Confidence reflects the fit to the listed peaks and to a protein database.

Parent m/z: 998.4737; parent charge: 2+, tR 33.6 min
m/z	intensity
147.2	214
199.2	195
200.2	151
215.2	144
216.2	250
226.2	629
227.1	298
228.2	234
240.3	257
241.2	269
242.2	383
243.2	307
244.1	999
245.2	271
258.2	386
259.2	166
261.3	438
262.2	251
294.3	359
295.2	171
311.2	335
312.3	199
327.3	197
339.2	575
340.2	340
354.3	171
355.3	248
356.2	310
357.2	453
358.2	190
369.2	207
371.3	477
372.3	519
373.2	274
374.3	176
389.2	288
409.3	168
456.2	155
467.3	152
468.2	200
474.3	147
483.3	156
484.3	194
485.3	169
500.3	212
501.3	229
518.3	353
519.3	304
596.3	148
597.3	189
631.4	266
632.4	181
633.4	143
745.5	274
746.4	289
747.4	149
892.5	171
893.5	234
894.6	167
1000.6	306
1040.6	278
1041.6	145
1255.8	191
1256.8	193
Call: ENLQEQSQFFNLEQNK
Estimated probability: 0.99
Calculated mass: 1994.9334 Da
Intensity explained: 42%
Cleavages seen: 10 of 15
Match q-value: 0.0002
Observed mass: 1994.933 Da
Residues the ladder does not order: E1-N2, E5-F9
Identified fragments: y1+ (147.2), a2+ (216.2), b2-H2O+ (226.2), b2+ (244.1), y2+ (261.3), b3-H2O+ (339.2), b3+ (357.2), y3-H2O+ (371.3), y3-NH3+ (372.3), y3+ (389.2), b4-H2O+ (467.3), b4-NH3+ (468.2), b4+ (485.3), y4-H2O+ (500.3), y4-NH3+ (501.3), y4+ (518.3), b5-H2O+ (596.3), b5-NH3+ (597.3), y5+ (631.4), y6+ (745.5), y7+ (892.5)

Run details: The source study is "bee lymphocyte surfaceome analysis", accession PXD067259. Sample species: Apis mellifera. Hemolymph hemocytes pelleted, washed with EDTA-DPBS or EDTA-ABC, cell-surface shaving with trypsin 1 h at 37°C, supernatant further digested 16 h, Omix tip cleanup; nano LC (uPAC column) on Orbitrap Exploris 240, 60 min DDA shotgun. Conditions of this sample: material: hemocytes; extract: cell-surface tryptic shaving peptides. Enzyme: trypsin. Tandem mass spectra were obtained on Orbitrap Exploris 240 by means of HCD fragmentation. Fragment tolerance: 0.5 m/z.